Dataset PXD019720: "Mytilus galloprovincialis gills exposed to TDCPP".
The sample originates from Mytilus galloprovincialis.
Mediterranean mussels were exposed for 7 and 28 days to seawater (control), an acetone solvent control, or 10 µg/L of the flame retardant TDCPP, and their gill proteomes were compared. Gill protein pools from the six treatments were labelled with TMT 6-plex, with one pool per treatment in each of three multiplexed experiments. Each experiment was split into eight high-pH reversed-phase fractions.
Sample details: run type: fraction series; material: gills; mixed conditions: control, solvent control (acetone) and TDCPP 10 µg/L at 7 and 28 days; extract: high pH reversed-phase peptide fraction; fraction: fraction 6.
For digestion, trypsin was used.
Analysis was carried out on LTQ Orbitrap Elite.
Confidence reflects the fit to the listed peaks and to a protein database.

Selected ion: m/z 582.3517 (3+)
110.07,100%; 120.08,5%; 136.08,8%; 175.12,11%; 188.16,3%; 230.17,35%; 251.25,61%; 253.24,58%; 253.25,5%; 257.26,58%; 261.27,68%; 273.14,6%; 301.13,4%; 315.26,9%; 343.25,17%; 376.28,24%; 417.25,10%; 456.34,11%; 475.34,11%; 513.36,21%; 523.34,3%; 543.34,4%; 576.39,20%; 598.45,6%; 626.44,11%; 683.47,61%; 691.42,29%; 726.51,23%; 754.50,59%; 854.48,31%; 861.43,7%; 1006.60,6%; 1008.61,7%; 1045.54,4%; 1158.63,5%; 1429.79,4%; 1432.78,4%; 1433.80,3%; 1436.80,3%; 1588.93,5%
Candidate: (+229.16)-IIGLGAHYDTVK(+229.16)
Confidence: almost certain, 99%
Alternatives: none in contention
Molecular formula: C75[13C]8H135N17[15N]2O21; Calculated mass: 1744.0289 Da; Bond coverage: 11 of 11; Precursor neutral mass: 1744.033 Da; Order taken from the database: none
Explained peaks:
110.07,imm. H
136.08,imm. Y
230.17,intact tag
273.14,internal HY-CO
301.13,internal HY
315.26,a1
343.25,b1
376.28,y1
456.34,b2
475.34,y2
513.36,b3
576.39,y3
598.45,a4
626.44,b4
683.47,b5
691.42,y4
726.51,a6
754.50,b6
854.48,y5
1045.54,y7-NH3